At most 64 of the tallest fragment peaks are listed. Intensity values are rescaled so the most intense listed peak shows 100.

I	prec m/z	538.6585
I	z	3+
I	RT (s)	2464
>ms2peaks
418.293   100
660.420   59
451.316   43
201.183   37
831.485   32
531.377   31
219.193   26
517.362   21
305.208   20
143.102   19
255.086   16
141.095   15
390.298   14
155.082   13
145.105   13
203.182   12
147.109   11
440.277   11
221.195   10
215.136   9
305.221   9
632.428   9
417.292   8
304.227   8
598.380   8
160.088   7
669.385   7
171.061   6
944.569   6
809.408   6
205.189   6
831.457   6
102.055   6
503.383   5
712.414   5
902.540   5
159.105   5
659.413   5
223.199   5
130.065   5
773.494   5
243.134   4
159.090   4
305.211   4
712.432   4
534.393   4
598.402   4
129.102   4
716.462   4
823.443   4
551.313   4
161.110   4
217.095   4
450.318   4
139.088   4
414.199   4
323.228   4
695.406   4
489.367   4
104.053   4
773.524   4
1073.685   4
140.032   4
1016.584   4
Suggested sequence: [+304.2054]-LIEIENFK[+304.2054]
Match confidence: 99%
Chemical formula: C61[13C]14H124N16[15N]2O20; Monoisotopic mass: 1612.9650 Da; Error: -7.0 ppm; Bond coverage: 7 of 7; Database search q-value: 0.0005; Source protein: Structural maintenance of chromosomes protein 1A (Smc1a, Q9CU62)
Identified fragments:
418.293: b1
660.420: b3
451.316: y1
531.377: b2
390.298: a1
632.428: a3
598.380: y2
102.055: E immonium
503.383: a2
902.540: b5
773.494: b4
305.211: whole tag
712.432: y3
823.443: y4-H2O
695.406: y3-NH3
1016.584: b6

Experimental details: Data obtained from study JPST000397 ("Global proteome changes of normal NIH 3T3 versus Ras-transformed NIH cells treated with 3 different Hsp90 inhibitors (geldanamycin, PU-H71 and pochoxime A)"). Biological source: Mus musculus. Sample details: material: cultured fibroblast cells; time: 24 h treatment; medium: DMEM with 10% fetal bovine serum; mixed in run: normal NIH-3T3 and Ras-transformed NIH-3T3 cells treated with vehicle (DMSO), geldanamycin, PU-H71 or pochoxime A. Proteolysis was carried out with trypsin. Instrument used: TripleTOF 5600.